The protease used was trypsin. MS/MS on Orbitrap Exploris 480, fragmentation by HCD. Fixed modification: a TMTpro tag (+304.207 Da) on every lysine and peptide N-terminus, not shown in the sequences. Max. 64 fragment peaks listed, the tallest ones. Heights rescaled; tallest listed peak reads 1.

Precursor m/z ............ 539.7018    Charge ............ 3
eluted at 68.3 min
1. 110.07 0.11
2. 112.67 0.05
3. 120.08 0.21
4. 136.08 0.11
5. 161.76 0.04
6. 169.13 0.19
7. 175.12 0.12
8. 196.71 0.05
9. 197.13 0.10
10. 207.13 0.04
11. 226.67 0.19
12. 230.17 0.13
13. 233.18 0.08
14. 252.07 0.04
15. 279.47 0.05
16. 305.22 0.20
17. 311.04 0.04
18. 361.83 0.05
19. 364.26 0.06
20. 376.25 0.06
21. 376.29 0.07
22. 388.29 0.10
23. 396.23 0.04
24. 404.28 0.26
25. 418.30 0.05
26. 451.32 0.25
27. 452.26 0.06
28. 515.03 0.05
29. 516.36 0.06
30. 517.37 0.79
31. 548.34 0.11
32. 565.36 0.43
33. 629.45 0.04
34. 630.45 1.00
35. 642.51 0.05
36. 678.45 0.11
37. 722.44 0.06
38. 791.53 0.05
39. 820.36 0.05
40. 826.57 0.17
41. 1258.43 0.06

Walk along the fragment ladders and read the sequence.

Converting the precursor at m/z 539.7018 (3+) to neutral mass gives 1616.084 Da.

y series from the C-terminal end, starting value H2O + H+ (19.018):
y1 451.32: +432.30 = K(+304.21)
y2 565.36: +114.04 = N
y3 678.45: +113.09 = L/I
y4 791.53: +113.08 = L/I
Subtracting the last y ion from MH+: 825.56 = residues not identified by this step

The b-ion series, read from the N-terminus, with a start of 1.007 (one proton):
b1 404.28: +403.27 = V with the terminal +304.21
b2 517.37: +113.09 = L/I
b3 630.45: +113.08 = L/I
b5 826.57: +196.12 = a gap that may be P + V (this step gives no order)

Together the steps give VLL<gap 196.12>LLNK, with each open stretch written as its mass. Leu and Ile weigh the same, so both are written L.

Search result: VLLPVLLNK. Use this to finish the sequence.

196.12 Da is PV, whose residues add up to 196.121.
Calculated mass 1616.089 Da; observed 1616.084 Da.

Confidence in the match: secure
Annotated peaks: 169.13 = int(PV-CO), 197.13 = int(PV), 305.22 = cleaved tag, 376.29 = a1, 404.28 = b1, 451.32 = y1, 517.37 = b2, 548.34 = y2-NH3, 565.36 = y2, 630.45 = b3, 678.45 = y3, 791.53 = y4, 826.57 = b5